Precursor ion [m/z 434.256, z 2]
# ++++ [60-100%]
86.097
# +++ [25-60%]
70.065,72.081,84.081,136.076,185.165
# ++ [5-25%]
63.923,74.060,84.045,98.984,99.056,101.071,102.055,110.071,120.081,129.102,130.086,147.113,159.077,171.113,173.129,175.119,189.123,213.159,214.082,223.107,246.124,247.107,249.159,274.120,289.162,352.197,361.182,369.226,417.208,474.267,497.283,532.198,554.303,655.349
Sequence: VITGGAPPR
Confidence in the match: secure
Mods: none; Theoretical neutral mass: 866.4974 Da; Cleavages seen: 5 of 8; From protein: Uncharacterized protein JIP4 (JIP4, Q03361); Taxon: Saccharomyces cerevisiae; Observed mass: 866.497 Da; Order not shown by the fragments: V1-I2, G5-A6
Peak labels:
70.065 P immonium
72.081 V immonium
74.060 T immonium
86.097 L/I immonium
159.077 internal-TG
175.119 y1
185.165 a2
213.159 b2
352.197 y3-NH3
369.226 y3
497.283 y5
554.303 y6
655.349 y7

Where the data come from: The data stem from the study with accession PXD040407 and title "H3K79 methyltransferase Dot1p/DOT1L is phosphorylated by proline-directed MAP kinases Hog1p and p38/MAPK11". The sample under study is from Saccharomyces cerevisiae. The sample: material: purified Dot1p protein (gel band). Peptides were generated by digestion with trypsin. Data acquired on Q Exactive HF.